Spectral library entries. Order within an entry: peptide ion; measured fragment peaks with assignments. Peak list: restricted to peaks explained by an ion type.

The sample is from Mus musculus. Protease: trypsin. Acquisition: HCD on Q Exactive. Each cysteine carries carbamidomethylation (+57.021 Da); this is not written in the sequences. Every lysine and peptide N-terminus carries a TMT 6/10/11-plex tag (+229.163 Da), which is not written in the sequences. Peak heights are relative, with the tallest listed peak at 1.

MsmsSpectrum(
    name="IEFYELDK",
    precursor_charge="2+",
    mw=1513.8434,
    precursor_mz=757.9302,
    productMz=[1172.603,1154.596,1139.584,1043.561,1024.555,911.472,896.494,883.474,782.428,754.434,749.412,733.432,619.366,604.388,591.372,491.304,472.297,444.302,376.276,359.249,343.255,315.260,293.113,230.170,136.076,120.081,102.056],
    intensity=[0.04,0.02,0.07,0.05,0.03,0.12,0.05,0.03,0.08,0.04,0.03,0.05,0.13,0.11,0.05,0.07,0.30,0.07,0.52,0.01,0.22,0.22,0.02,1.00,0.08,0.05,0.01],
    ann=["y7","y7-H2O","b7","y6","b6","b5","y5","a5","b4","a4","precursor-NH3(2+)","y4","b3","y3","a3","y2","b2","a2","y1","y1-NH3","b1","a1","int(YE)","tag ion","imm Y","imm F","imm E"]
)
ID confidence: 99%

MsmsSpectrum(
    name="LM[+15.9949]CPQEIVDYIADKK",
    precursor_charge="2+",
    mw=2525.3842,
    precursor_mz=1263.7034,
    productMz=[1878.082,1877.063,1522.924,1409.832,1331.654,1310.775,1267.659,1231.696,1195.747,1053.559,1032.688,940.480,939.040,919.600,848.560,811.430,733.535,650.323,622.326,586.324,490.291,426.292,376.277,355.161,343.255,315.260,230.171],
    intensity=[0.03,0.02,0.02,0.02,0.02,0.03,0.09,0.05,0.12,0.03,0.02,0.10,0.02,0.12,0.08,0.02,0.63,0.04,0.05,0.14,0.09,0.19,0.14,0.05,0.30,0.21,1.00],
    ann=["y12 M+1","y12","y9","y8","b9","y7","b9-CH4SO","precursor-CH4SO(2+)","y6","b7-CH4SO","y5","b6-CH4SO","y12(2+)","y4","y3","b5-CH4SO","y2","b3","a3","b3-CH4SO","b2","b2-CH4SO","y1","int(PQE)","b1","a1","tag ion"]
)
ID confidence: 99%

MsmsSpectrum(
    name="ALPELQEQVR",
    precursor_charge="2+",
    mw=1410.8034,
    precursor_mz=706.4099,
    productMz=[1138.634,1111.612,1010.576,998.528,981.497,901.477,881.531,772.433,753.471,725.344,659.346,640.387,612.394,597.289,531.292,468.246,414.292,402.247,386.297,384.236,340.187,301.208,274.188,273.213,258.109,257.161,242.150,240.098,230.171,227.103,199.108,175.119,158.093,112.088,101.071],
    intensity=[0.03,0.09,0.05,0.45,0.04,0.03,0.07,0.16,0.09,0.03,0.04,0.33,0.04,0.04,0.03,0.05,0.54,0.13,0.19,0.03,0.07,1.00,0.04,0.41,0.05,0.06,0.05,0.06,0.87,0.09,0.04,0.36,0.09,0.04,0.05],
    ann=["b8","y9","b7","y8","y8-NH3","y7","b6","y6","b5","int(PELQEQ)","y5","b4","a4","int(PELQE)","y4","int(PELQ)","b2","y3","a2","y3-H2O","int(LPE)","b1","y2","a1","int(QE)","y2-NH3","int(LQ)","int(QE-H2O)","tag ion","int(PE)","int(PE-CO)","y1","y1-NH3","imm R-NH3","imm Q"]
)
ID confidence: 99%

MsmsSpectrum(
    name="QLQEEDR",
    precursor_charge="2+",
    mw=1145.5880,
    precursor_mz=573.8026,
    productMz=[972.490,857.459,829.460,789.375,728.416,700.421,599.372,471.313,443.319,419.189,358.229,330.234,290.146,273.120,230.170,175.119,158.093,112.087,102.055],
    intensity=[0.10,0.12,0.05,0.09,0.22,0.08,0.23,0.27,0.05,0.13,0.53,0.18,0.43,0.09,0.35,1.00,0.17,0.08,0.10],
    ann=["b6","b5","a5","y6","b4","a4","b3","b2","a2","y3","b1","a1","y2","y2-NH3","tag ion","y1","y1-NH3","imm R-NH3","imm E"]
)
ID confidence: 98%